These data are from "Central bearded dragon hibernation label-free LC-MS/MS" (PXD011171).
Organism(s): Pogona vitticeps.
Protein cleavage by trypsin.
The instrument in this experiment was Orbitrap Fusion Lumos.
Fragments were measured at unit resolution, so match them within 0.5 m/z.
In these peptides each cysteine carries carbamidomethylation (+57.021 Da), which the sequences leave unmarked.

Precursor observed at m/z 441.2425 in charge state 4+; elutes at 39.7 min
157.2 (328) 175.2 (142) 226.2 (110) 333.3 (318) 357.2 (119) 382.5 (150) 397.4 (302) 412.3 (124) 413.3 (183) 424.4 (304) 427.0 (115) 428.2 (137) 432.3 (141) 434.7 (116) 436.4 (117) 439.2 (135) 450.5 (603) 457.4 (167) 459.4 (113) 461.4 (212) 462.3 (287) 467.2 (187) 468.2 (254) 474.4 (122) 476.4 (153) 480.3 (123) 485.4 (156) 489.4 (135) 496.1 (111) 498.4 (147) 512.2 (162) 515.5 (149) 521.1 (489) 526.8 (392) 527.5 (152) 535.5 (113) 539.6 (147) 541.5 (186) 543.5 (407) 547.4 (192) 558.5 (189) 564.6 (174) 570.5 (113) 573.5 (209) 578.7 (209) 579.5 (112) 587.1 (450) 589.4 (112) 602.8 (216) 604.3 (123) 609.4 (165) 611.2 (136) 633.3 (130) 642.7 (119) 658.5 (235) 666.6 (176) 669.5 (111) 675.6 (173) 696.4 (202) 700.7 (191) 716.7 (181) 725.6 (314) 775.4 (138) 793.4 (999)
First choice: AIKVEQATKPSFETGR [0.99]
Calculated monoisotopic mass: 1760.9421 Da; Precursor mass error: -0.7 ppm; Matched intensity: 31%; Bond coverage: 11 of 15; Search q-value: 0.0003; Protein match: RNA-binding motif protein, X chromosome isoform X1 (RBMX, A0A6J0UZ77); Residues: 78-93
Fragment matches: 175.2 y1; 333.3 y3; 397.4 y7++; 412.3 b4 or b8-H2O++; 461.4 y8++; 462.3 y4; 485.4 b9++; 526.8 y14+++; 541.5 b5; 547.4 y10++; 609.4 y5; 669.5 b6; 696.4 y6; 725.6 y13++; 793.4 y7